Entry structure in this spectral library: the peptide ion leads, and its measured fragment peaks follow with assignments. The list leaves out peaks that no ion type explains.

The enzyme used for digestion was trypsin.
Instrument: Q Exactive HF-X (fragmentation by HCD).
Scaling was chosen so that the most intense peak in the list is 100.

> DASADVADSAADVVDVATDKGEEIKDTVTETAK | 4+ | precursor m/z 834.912
> [159.08,67] "a2"
> [187.07,62] "b2"
> [187.11,27] "int(DV-CO)"
> [215.11,24] "int(DV)"
> [256.10,62] "b3-H2O"
> [274.11,100] "b3"
> [286.14,23] "int(ADV)"
> [327.13,49] "b4-H2O"
> [345.14,31] "b4"
> [373.18,12] "int(SADV)"
> [401.17,10] "int(DVAD)"
> [442.16,22] "b5-H2O"
> [444.22,16] "int(KGEE)"
> [460.17,42] "b5"
> [541.23,21] "b6-H2O"
> [559.24,34] "b6"
> [612.27,10] "b7-H2O"
> [630.28,20] "b7"
> [774.92,12] "y14++"
> [812.09,12] "y23+++"
> [864.45,10] "y8"
> [864.78,19] "y25+++"
> [882.96,10] "y16++"
> [903.13,20] "y26+++"
> [918.48,31] "y17++"
> [926.80,36] "y27+++"
> [968.01,21] "y18++"
> [1025.53,46] "y19++"
> [1075.06,64] "y20++"
> [1124.60,23] "y21++"
> [1182.12,39] "y22++"
> [1217.63,34] "y23++"
> [1253.15,12] "y24++"
> [1296.66,15] "y25++"
> [1354.18,12] "y26++"
> [1389.69,13] "y27++"
Estimated confidence: 99%

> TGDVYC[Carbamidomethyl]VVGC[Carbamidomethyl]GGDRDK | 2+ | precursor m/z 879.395
> [129.10,6] "y1-H2O"
> [147.11,8] "y1"
> [274.11,80] "b3"
> [324.11,7] "int(YC[Carbamidomethyl])"
> [345.18,34] "a4"
> [373.18,33] "b4"
> [418.25,20] "y3"
> [423.18,10] "int(VYC[Carbamidomethyl])"
> [508.25,11] "a5"
> [518.23,10] "b5-H2O"
> [536.24,19] "b5"
> [590.30,8] "y5"
> [611.77,11] "y11++"
> [647.32,19] "y6"
> [693.31,21] "y12++"
> [696.28,14] "b6"
> [742.84,27] "y13++"
> [767.35,7] "a7"
> [795.35,16] "b7"
> [800.36,7] "y14++"
> [800.86,8] "y14++ M+1"
> [807.35,15] "y7"
> [846.36,6] "y8-H2O"
> [864.37,100] "y8"
> [870.39,10] "precursor-H2O++"
> [894.42,8] "b8"
> [963.44,71] "y9"
> [1062.51,33] "y10"
> [1222.55,46] "y11"
> [1385.61,32] "y12"
Estimated confidence: 99%